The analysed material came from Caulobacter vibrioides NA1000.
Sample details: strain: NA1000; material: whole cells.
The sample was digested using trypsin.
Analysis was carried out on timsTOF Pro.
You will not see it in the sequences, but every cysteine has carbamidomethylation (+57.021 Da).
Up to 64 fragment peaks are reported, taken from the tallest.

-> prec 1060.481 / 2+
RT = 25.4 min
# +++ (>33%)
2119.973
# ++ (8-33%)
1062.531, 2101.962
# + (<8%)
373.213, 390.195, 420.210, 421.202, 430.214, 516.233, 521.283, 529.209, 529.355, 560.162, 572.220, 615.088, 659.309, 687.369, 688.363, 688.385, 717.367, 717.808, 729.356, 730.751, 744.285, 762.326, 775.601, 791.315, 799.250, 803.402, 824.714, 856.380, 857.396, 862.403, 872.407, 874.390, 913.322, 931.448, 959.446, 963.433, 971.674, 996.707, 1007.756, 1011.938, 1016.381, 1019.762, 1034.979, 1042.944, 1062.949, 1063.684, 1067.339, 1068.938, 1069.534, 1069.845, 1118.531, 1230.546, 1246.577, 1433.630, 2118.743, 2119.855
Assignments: 420.210 -> y4 | 687.369 -> y7 +PGL | 1118.531 -> y12 | 1246.577 -> y13 +Q | 874.390 -> b10 | 1433.630 -> b16 | 744.285 -> b9-NH3 | 856.380 -> b10-H2O | 2119.973 -> prec
Peptide call: GGGNSDTATIQSTAGDPGLN[Deamidated]SAK (35%)
Precursor neutral mass: 2118.947 Da